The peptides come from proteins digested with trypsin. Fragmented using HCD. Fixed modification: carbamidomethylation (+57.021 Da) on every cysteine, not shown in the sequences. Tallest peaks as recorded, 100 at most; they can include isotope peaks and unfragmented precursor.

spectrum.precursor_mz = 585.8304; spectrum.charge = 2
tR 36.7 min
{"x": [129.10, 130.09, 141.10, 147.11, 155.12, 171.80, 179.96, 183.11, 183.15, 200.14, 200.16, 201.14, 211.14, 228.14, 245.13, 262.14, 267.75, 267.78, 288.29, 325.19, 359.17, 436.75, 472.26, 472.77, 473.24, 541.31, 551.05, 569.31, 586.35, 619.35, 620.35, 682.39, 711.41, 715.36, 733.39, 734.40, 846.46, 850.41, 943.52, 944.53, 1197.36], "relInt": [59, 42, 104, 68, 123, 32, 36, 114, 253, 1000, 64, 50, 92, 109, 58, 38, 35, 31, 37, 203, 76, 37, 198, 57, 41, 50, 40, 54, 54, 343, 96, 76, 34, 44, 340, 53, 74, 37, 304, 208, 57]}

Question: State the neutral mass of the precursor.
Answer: 1169.646 Da. Working: subtract the proton mass 1.00728 from the m/z, then multiply by 2.

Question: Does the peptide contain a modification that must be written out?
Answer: No.

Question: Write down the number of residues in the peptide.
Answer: Peptide length = 10 residues.

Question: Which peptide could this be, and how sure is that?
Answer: NIPINPFIDK (prob. 99%)

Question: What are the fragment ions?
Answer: y1 147.11, y2 262.14, y5 619.35, y6 733.39, y7 846.46, y8 943.52, y8++ 472.26, b2 228.14, b3 325.19, y1-H2O 129.10, y1-NH3 130.09, y6-H2O 715.36, a2 200.14, internal IP-CO 183.15, internal IP 211.14, internal PF 245.13, internal NPF 359.17, internal PFID 473.24, internal PINPF 569.31, internal PINPFI 682.39, a2 isotope 201.14, y8++ isotope 472.77, y5 isotope 620.35, y8 isotope 944.53

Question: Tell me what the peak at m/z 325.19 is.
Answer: That's b3 at m/z 325.19, in other words the first 3 residues (NIP), charge 1+.

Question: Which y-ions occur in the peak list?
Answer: y1, y2, y5, y6, y7 and y8.